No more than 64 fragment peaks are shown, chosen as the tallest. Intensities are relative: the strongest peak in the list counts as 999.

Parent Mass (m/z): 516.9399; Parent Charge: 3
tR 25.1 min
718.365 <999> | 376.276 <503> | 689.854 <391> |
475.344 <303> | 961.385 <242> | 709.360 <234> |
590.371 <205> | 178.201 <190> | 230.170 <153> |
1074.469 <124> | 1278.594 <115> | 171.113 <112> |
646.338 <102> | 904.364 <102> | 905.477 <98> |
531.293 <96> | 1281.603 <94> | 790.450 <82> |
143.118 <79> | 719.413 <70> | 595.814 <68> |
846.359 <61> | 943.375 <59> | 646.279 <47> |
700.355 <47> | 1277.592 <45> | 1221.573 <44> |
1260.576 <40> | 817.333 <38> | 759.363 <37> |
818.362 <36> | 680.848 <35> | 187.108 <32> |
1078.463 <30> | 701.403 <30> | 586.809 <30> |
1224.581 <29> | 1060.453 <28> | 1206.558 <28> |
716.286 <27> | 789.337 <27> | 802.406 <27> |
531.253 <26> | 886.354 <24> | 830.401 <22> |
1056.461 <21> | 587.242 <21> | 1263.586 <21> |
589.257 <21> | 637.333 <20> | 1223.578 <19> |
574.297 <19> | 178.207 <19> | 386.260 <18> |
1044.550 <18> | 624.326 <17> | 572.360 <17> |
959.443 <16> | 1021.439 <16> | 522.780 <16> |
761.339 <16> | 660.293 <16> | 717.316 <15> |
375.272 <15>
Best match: LGSTERDAEDVK[TMT6plex]
P(correct): 99%
Modified residues: a TMT 6/10/11-plex tag on K12
Molecular formula: C61[13C]4H110N17[15N]O25
Monoisotopic mass: 1547.7994 Da
Mass error: -1.0 ppm
Protein: Serine/threonine-protein kinase N1 (Pkn1, P70268)
Protein positions: 862-873
Order taken from the database: none
Fragment ions: 376.276 y1 | 475.344 y2 | 590.371 y3 | 719.413 y4 | 790.450 y5 | 905.477 y6 | 531.293 y7^2 | 595.814 y8^2 | 646.338 y9^2 | 689.854 y10^2 | 718.365 y11^2 | 171.113 b2 | 759.363 b7 | 830.401 b8 | 959.443 b9 | 1074.469 b10 | 572.360 y3-H2O | 701.403 y4-H2O | 1044.550 y7-NH3 | 522.780 y7-NH3^2 | 586.809 y8-H2O^2 | 637.333 y9-H2O^2 | 680.848 y10-H2O^2 | 709.360 y11-H2O^2 | 1056.461 b10-H2O | 143.118 a2 | 802.406 a8 | 230.170 cleaved tag

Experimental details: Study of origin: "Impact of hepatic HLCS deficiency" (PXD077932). The sample analysed here came from Mus musculus. Sample conditions: run type: fraction series; material: liver; genotype: Hlcs floxed; time: 24 h fasted; tmt mix: eGFP-injected control and iCre-injected Hlcs liver knockout; fraction: 18. The sample was digested using trypsin. How were the spectra acquired? On Orbitrap Fusion Lumos, using HCD.